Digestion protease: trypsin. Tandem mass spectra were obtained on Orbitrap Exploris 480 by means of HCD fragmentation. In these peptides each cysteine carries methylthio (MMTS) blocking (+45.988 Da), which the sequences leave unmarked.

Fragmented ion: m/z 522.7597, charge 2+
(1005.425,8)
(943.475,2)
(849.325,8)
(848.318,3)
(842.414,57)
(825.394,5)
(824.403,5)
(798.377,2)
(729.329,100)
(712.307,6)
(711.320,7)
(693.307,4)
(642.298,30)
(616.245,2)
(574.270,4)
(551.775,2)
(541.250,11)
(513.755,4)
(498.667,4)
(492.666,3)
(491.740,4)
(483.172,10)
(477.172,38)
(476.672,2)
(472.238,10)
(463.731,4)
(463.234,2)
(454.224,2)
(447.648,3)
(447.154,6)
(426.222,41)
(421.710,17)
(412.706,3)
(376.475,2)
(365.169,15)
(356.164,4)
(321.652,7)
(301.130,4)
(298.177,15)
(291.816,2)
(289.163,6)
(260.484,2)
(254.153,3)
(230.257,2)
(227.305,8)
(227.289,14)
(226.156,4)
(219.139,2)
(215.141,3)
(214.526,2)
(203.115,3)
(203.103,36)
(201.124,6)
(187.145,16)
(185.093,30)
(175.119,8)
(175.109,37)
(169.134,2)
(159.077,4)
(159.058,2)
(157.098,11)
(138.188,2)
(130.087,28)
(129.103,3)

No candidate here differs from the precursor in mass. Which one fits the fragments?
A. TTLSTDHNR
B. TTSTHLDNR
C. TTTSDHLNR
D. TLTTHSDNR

A: TTLSTDHNR. b and y ions matched in the spectrum: 12 for A, 7 for B, 7 for C and 7 for D.

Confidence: 90%
Explained peaks:
ion	m/z
a2	175.109
y1	175.119
b2-H2O	185.093
internal TL-CO	187.145
internal LS	201.124
b2	203.103
internal TL	215.141
y2	289.163
b3-H2O	298.177
y5²⁺	321.652
y6-H2O²⁺	356.164
y6²⁺	365.169
y7-H2O²⁺	412.706
y7²⁺	421.710
y3	426.222
y8-H2O²⁺	463.234
y8²⁺	472.238
p-H2O²⁺	513.755
y4	541.250
y5	642.298
y6-H2O	711.320
y6-NH3	712.307
y6	729.329
y7-H2O	824.403
y7-NH3	825.394
y7	842.414